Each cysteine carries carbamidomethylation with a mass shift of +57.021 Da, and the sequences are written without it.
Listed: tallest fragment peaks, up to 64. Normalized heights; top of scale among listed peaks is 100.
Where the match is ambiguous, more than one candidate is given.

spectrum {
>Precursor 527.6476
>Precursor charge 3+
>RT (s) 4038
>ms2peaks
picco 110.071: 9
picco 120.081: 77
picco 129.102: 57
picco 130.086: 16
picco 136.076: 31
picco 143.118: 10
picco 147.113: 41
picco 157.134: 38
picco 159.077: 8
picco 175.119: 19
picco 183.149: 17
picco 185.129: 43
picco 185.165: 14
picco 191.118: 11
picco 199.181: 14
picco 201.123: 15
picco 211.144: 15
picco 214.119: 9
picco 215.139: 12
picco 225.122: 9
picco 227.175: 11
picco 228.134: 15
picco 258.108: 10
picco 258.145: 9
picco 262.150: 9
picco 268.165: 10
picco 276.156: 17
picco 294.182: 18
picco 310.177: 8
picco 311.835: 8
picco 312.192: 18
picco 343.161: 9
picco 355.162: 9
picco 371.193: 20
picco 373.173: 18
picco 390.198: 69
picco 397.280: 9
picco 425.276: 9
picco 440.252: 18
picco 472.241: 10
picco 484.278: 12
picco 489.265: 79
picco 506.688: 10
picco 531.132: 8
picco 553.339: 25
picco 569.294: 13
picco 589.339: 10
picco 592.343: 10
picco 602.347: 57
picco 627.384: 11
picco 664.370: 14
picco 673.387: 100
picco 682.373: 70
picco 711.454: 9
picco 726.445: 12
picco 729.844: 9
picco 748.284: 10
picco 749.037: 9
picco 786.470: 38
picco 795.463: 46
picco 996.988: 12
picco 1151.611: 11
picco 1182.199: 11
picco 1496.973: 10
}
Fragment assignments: y1-H2O 129.102; y1-NH3 130.086; y1 147.113; int(IA-CO) 157.134; a2 183.149; int(IA) 185.129; int(LI-CO) 199.181; b2 211.144; int(VN) 214.119; int(TI) 215.139; int(LI) 227.175; int(QE) 258.108; y2-H2O 258.145; y2 276.156; b3-H2O 294.182; b3 312.192; int(VNE) 343.161; int(IQE) 371.193; y3-NH3 373.173; y3 390.198; a4 397.280; b4 425.276; int(PTIQ) 440.252; y4-NH3 472.241; int(IQEL) 484.278; y4 489.265; b5 553.339; int(PTIQE) 569.294; y5 602.347; b6-H2O 664.370; y6 673.387; b6 682.373; y7 786.470; b7 795.463
Candidate: LPTIQELIALVNEK
Probability: 99%
Next best: none in contention
Modified residues: none
Monoisotopic mass: 1579.9185 Da
Precursor mass error: +1.6 ppm
Matched intensity: 70%
Organism: Aliivibrio salmonicida
Precursor neutral mass: 1579.921 Da
Order taken from the database: L1-P2

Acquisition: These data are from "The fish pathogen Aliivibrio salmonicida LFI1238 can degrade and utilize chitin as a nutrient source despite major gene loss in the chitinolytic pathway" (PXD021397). The material is from Aliivibrio salmonicida LFI1238. Sample conditions: strain: LFI1238; medium: minimal medium with 1% beta-chitin as sole carbon source; time: mid-exponential phase. The peptides come from proteins digested with trypsin. Spectra from Q Exactive, fragmentation method HCD.